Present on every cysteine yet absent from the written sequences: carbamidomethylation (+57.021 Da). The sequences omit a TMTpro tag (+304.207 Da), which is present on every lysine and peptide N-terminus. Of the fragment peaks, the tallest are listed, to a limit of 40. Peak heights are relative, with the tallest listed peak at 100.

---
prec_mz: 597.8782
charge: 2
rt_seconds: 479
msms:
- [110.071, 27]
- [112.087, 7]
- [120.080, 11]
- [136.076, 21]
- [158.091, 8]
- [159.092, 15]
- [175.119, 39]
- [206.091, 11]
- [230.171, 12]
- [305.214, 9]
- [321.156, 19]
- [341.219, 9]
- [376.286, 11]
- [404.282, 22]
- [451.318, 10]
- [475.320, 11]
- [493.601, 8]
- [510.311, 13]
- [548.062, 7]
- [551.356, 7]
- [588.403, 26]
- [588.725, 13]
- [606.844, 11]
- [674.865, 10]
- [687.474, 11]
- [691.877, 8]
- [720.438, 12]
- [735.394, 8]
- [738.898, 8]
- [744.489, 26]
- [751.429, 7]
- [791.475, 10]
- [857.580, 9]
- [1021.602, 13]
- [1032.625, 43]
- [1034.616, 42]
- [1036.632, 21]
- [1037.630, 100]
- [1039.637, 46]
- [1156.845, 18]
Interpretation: VAIVGLYR
Estimated confidence: 99%
Runners-up: nothing close
PTMs: only the fixed ones; Elemental formula: C50[13C]7H96N12[15N]2O13; Monoisotopic mass: 1193.7457 Da; Bond coverage: 7 of 7; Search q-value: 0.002; Stretches of unproven order: none
Peaks accounted for:
mz,ion
112.09,immonium R-NH3
136.08,immonium Y
158.09,y1-NH3
175.12,y1
305.21,tag ion
321.16,y2-NH3
341.22,int(AIVG)
376.29,a1
404.28,b1
475.32,b2
588.40,b3
687.47,b4
720.44,y6
744.49,b5
791.48,y7
857.58,b6

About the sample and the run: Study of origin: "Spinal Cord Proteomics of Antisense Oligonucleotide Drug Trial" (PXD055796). The sample originates from Homo sapiens. Conditions of this sample: run type: fraction series; material: spinal cord tissue; extract: high-pH reversed-phase peptide fraction; fraction: 24. The protein sample was treated with trypsin for digestion. Run on Orbitrap Astral, fragmented with HCD.